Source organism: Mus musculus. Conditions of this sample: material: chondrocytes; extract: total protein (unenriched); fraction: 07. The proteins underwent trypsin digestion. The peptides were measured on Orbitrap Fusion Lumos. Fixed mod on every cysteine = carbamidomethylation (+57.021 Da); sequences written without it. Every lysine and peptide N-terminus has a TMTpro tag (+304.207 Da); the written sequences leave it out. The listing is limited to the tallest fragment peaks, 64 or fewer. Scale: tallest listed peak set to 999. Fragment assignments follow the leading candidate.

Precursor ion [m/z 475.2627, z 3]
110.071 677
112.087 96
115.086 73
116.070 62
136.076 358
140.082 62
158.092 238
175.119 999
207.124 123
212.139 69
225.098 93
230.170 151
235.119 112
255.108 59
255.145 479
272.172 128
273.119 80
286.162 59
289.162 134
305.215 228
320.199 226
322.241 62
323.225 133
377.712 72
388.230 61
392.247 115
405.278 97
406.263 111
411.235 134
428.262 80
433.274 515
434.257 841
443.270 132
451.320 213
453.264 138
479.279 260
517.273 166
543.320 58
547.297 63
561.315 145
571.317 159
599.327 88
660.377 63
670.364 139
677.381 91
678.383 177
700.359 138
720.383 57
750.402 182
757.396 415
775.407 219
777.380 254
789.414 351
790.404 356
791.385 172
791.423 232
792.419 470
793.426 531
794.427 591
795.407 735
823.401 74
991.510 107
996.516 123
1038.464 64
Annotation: 175.119 y1 +R | 428.262 y4 +PGV | 599.327 y6 +GN | 670.364 y7 +A | 757.396 y8 +S | 991.510 y10 +PH | 433.274 b1 +Q | 377.712 b4²⁺ +PHS | 996.516 b7 +AGN | 158.092 y1-NH3 | 411.235 y4-NH3 | 405.278 a1 | 110.071 imm(H) | 112.087 imm(R-NH3) | 305.215 tag ion
Rank 1: QPHSAGNPGVR, probability 0.99
Modifications: only the fixed ones | Chemical formula: C54[13C]7H99N19[15N]2O18 | Monoisotopic mass: 1422.7652 Da | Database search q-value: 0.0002 | Organism: Mus musculus | Measured neutral mass: 1422.766 Da